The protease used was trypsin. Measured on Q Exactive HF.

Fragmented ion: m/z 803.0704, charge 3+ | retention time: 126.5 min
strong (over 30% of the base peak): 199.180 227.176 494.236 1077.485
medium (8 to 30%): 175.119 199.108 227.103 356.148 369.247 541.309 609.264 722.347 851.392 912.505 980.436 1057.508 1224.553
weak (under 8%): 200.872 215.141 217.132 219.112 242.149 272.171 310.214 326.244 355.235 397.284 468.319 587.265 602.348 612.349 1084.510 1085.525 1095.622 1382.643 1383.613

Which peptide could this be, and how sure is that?
* LLVAALDSELSAFPEELDGFDR 99%

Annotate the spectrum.
1077.49 y9, 494.24 y4, 227.18 b2, 199.18 a2, 175.12 y1, 851.39 y7, 199.11 internal PE-CO, 227.10 internal PE, 722.35 y6, 609.26 y5, 356.15 internal PEE, 1224.55 y10, 980.44 y8, 912.51 b9, 326.24 b3, 468.32 b5, 397.28 b4, 219.11 y3++, 242.15 internal VAA, 355.24 internal LVAA

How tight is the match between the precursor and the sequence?
Using the theoretical m/z of 803.0724, one obtains an error of -2.5 ppm.